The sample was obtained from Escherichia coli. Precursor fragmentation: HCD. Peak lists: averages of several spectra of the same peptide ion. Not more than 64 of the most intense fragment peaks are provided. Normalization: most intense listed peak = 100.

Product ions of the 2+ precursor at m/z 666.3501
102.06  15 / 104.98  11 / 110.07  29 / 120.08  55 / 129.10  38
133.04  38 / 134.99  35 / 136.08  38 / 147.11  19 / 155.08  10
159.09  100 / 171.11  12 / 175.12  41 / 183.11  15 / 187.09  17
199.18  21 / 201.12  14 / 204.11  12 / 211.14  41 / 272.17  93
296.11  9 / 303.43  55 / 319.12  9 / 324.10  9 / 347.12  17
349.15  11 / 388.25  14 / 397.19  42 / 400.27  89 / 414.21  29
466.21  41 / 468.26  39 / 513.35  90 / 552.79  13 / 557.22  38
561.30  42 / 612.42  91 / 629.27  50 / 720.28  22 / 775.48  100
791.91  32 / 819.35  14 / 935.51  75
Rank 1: Q[Gln->pyro-Glu]VWC[Carbamidomethyl]YVIKPR
Confidence in the match: 0.99
Also possible: none
PTMs: cyclisation to pyroglutamate on Q1 and carbamidomethylation on C4
Monoisotopic mass: 1330.6856 Da
Intensity explained: 65%
From protein: Inducible ornithine decarboxylase (speF, P24169)
Protein positions: 711-720
Residues the ladder does not order: Q1-V2
Annotated peaks:
102.06  15 [?] / 104.98  11 [?] / 110.07  29 [?] / 120.08  55 [?] / 129.10  38 [?]
133.04  38 [imm. C(cam)] / 134.99  35 [?] / 136.08  38 [imm. Y] / 147.11  19 [?] / 155.08  10 [?]
159.09  100 [imm. W] / 171.11  12 [?] / 175.12  41 [y1] / 183.11  15 [a2] / 187.09  17 [?]
199.18  21 [?] / 201.12  14 [?] / 204.11  12 [?] / 211.14  41 [?] / 272.17  93 [y2]
296.11  9 [C[Carbamidomethyl]Y-CO internal] / 303.43  55 [?] / 319.12  9 [WC[Carbamidomethyl]-CO internal] / 324.10  9 [C[Carbamidomethyl]Y internal] / 347.12  17 [WC[Carbamidomethyl] internal]
349.15  11 [?] / 388.25  14 [y6++] / 397.19  42 [b3] / 400.27  89 [y3] / 414.21  29 [?]
466.21  41 [?] / 468.26  39 [y7++] / 513.35  90 [y4] / 552.79  13 [y8-NH3++] / 557.22  38 [b4]
561.30  42 [y8++] / 612.42  91 [y5] / 629.27  50 [?] / 720.28  22 [b5] / 775.48  100 [y6]
791.91  32 [?] / 819.35  14 [b6] / 935.51  75 [y7]